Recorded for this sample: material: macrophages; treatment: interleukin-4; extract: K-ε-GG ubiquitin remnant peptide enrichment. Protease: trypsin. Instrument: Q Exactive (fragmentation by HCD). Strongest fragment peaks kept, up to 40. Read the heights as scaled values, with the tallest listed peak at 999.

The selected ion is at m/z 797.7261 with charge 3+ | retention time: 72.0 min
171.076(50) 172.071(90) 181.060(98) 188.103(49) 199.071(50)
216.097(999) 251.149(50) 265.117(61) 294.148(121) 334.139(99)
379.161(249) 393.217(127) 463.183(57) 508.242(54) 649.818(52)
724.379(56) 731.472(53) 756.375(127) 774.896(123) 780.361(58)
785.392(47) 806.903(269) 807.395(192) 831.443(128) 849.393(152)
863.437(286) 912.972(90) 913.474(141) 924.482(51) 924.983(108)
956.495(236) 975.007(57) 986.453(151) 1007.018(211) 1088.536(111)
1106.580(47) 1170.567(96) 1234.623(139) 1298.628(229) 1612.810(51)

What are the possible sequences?
TNYTSVLTNVGAALHGFHDVM[Oxidation]K
Confidence: 0.99

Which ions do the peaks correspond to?
  294.148 y2
  393.217 y3
  508.242 y4
  849.393 y7
  986.453 y8
  1170.567 y10
  1298.628 y12
  649.818 y12^2
  756.375 y14^2
  1612.810 y15
  806.903 y15^2
  863.437 y16^2
  912.972 y17^2
  956.495 y18^2
  1007.018 y19^2
  1088.536 y20^2
  216.097 b2
  379.161 b3
  785.392 y7-CH4SO
  1106.580 y10-CH4SO
  724.379 y14-CH4SO^2
  774.896 y15-CH4SO^2
  831.443 y16-CH4SO^2
  199.071 b2-NH3
  463.183 b4-NH3
  188.103 a2
  251.149 LH internal
  265.117 YT internal
  913.474 y17^2 13C

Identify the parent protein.
Protein phosphatase 1 regulatory subunit 21 (Ppp1r21, Q3TDD9), residues 418 to 439.

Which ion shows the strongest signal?
m/z 216.097 is due to b2, that is, the first 2 residues (TN), charge 1+.

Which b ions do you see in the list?
b2 and b3.

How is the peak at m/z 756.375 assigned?
The ion at m/z 756.375 is y14^2, corresponding to the last 14 residues (NVGAALHGFHDVMK), charge 2+.